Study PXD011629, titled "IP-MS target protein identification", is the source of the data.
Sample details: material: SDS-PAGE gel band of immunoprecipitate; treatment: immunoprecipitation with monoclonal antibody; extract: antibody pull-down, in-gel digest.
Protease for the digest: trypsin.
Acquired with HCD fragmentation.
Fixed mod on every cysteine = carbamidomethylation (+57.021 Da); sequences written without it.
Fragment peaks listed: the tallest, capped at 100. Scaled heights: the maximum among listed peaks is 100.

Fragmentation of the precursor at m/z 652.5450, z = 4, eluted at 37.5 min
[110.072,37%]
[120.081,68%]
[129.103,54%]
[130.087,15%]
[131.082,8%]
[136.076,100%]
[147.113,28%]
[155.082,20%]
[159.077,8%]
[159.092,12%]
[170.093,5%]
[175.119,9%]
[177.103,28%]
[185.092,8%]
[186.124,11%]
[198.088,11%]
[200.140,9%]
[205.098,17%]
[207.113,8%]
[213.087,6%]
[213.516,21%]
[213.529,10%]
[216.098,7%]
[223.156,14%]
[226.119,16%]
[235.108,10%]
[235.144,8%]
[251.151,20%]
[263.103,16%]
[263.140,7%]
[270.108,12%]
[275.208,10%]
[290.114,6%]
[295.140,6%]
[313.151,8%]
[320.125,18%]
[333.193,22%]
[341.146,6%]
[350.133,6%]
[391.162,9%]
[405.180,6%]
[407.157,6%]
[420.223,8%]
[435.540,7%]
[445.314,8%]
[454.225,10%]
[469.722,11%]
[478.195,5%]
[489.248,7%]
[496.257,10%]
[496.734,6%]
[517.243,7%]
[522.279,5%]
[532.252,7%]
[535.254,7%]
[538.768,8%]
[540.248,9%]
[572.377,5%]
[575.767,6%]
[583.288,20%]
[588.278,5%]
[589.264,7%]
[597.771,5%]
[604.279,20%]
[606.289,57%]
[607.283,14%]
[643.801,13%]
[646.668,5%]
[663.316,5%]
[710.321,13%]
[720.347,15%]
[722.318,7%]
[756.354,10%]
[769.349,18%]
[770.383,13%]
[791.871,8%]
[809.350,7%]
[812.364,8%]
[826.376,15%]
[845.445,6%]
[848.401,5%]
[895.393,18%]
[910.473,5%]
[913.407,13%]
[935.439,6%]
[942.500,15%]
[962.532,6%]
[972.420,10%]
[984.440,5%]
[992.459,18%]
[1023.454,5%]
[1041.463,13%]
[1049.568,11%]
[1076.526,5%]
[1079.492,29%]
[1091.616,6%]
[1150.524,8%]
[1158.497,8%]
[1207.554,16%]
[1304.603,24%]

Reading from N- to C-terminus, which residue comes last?
That is lysine (K).

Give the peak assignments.
147.113,y1
333.193,y2
496.257,y3
583.288,y4
720.347,y5
848.401,y6
935.439,y7
992.459,y8
496.734,y8++
1079.492,y9
540.248,y9++
1150.524,y10
575.767,y10++
1207.554,y11
604.279,y11++
1304.603,y12
435.540,y12+++
710.321,y13++
812.364,y15++
420.223,b3
535.254,b4
606.289,b5
769.349,b6
826.376,b7
913.407,b8
984.440,b9
1041.463,b10
129.103,y1-H2O
130.087,y1-NH3
643.801,y12-H2O++
517.243,b4-H2O
588.278,b5-H2O
589.264,b5-NH3
809.350,b7-NH3
405.180,b7-NH3++
895.393,b8-H2O
1023.454,b10-H2O
131.082,internal SA-CO
155.082,internal PG
159.077,internal SA
177.103,internal GF-CO
185.092,internal DP-CO
198.088,internal SQ-H2O
205.098,internal GF
207.113,internal AY-CO
213.087,internal DP
216.098,internal SQ
226.119,internal PGA
235.108,internal AY
263.103,internal FD
270.108,internal DPG
313.151,internal PGAS
320.125,internal GFD
341.146,internal DPGA
350.133,internal YDA
391.162,internal AGFD
407.157,internal QYD
478.195,internal QYDA
110.072,immonium H
120.081,immonium F
136.076,immonium Y
159.092,immonium W

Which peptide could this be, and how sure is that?
- KQYDAYGSAGFDPGASGSQHSYWK, near certain, 99%